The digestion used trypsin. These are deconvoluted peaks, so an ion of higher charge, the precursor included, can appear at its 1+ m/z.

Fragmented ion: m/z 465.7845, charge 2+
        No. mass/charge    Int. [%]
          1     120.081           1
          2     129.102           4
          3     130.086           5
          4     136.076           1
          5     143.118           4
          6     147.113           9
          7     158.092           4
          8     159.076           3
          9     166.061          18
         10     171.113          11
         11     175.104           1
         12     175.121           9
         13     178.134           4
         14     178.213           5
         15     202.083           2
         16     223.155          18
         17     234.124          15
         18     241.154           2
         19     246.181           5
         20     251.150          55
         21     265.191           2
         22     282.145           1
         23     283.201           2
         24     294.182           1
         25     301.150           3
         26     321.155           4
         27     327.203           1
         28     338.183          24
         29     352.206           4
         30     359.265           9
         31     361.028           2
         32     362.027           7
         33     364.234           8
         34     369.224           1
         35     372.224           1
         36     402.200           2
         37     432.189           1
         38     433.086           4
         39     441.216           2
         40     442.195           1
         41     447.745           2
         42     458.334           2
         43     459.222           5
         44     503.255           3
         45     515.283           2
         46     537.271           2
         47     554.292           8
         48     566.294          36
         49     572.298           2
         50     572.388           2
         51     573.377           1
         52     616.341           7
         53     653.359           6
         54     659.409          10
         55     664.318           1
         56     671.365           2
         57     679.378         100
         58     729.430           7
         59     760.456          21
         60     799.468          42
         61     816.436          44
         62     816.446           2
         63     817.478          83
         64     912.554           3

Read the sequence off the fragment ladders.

The precursor, m/z 465.7845 with charge state 2+, has neutral mass 929.554 Da.

Beginning at water plus a proton (19.018), read the y ions from the C-terminus:
y1 147.113: +128.095 = K
y2 246.181: +99.068 = V
y3 359.265: +113.084 = L/I
y4 458.334: +99.069 = V
y6 659.409: +201.075 = a mass that would fit N + S
y7 760.456: +101.047 = T
y8 817.478: +57.022 = G
The gap from the last y ion to the whole peptide (MH+) is 113.08, which corresponds to L/I

Together the steps give LGT[201.075]VLVK, with each open stretch written as its mass. L stands for leucine or isoleucine, which have the same mass.

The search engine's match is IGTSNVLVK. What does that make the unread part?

- SN: calculated 201.075, observed 201.075
Calculated mass 929.555 Da; observed 929.554 Da.

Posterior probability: 99%
Peak labels: 129.102 (y1-H2O) | 130.086 (y1-NH3) | 143.118 (a2) | 147.113 (y1) | 171.113 (b2) | 246.181 (y2) | 301.150 (int(SNV)) | 327.203 (int(NVL)) | 359.265 (y3) | 402.200 (int(TSNV)) | 458.334 (y4) | 554.292 (b6-H2O) | 659.409 (y6) | 760.456 (y7) | 799.468 (y8-H2O) | 817.478 (y8)